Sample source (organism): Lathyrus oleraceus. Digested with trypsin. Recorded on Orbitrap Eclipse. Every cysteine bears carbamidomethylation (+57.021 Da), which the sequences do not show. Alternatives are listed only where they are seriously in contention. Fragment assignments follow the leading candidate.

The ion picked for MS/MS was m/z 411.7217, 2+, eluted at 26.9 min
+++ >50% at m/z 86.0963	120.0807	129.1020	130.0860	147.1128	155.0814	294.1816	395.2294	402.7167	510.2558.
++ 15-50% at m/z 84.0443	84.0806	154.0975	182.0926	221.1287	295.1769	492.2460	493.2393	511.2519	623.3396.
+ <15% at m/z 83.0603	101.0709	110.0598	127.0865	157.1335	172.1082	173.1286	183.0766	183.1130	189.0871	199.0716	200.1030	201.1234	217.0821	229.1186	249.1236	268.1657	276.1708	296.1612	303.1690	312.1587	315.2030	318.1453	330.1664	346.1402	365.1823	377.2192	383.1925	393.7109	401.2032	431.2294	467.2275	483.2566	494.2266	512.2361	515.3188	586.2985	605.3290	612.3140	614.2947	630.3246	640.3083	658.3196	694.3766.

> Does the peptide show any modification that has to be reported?
None.

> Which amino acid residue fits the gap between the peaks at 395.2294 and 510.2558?
It works out to 115.0264, which fits aspartate (D) (residue mass 115.0269).

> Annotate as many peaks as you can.
147.1128: y1
294.1816: y2
395.2294: y3
510.2558: y4
623.3396: y5
694.3766: y6
200.1030: b2
129.1020: y1-H2O
130.0860: y1-NH3
276.1708: y2-H2O
377.2192: y3-H2O
492.2460: y4-H2O
605.3290: y5-H2O
303.1690: y5-H2O 2+
182.0926: b2-H2O
183.0766: b2-NH3
295.1769: b3-H2O
296.1612: b3-NH3
511.2519: b5-H2O
512.2361: b5-NH3
658.3196: b6-H2O
101.0709: a1
172.1082: a2
402.7167: precursor-H2O 2+
189.0871: DT-CO internal
199.0716: DT-H2O internal
201.1234: LD-CO internal
217.0821: DT internal
221.1287: TF-CO internal
229.1186: LD internal
249.1236: TF internal
330.1664: LDT internal
401.2032: ALDT internal
84.0443: immonium Q-NH3
84.0806: immonium K-NH3
86.0963: immonium L/I
120.0807: immonium F

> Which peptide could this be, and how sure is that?
QALDTFK (0.99)

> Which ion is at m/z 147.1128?
m/z 147.1128 corresponds to y1, i.e. the last residue (K), charge 1+.

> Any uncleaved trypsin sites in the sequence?
None were missed.

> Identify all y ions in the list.
y1, y2, y3, y4, y5 and y6.